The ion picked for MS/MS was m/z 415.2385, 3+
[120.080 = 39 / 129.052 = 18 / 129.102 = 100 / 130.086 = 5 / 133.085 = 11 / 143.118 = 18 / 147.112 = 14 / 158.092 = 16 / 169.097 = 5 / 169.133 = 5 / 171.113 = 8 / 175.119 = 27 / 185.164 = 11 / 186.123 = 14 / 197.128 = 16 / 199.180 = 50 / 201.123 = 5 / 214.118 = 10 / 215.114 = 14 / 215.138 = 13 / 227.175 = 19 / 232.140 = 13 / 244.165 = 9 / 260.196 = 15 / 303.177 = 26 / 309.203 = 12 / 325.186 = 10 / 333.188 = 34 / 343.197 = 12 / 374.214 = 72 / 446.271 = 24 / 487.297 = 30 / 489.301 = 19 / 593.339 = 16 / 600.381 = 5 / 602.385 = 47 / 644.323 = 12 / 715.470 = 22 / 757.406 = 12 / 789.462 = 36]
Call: GKDITELLAAGR
Probability: 0.99
Modified residues: none; Molecular formula: C53H94N16O18; Calculated mass: 1242.6932 Da; Share of listed intensity explained: 29%; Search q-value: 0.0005
Fragment annotation: 158.092 (y1-NH3) | 169.097 (b2-NH3) | 175.119 (y1) | 186.123 (b2) | 215.114 (y2-NH3) | 232.140 (y2) | 303.177 (y3) | 374.214 (y4) | 487.297 (y5) | 600.381 (y6) | 644.323 (b6) | 757.406 (b7)

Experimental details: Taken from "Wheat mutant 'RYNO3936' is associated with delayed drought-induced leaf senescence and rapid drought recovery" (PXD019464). Taxonomy: Triticum aestivum. Recorded for this sample: material: leaf. Proteins were cut into peptides with trypsin. The spectra were recorded on Orbitrap Fusion.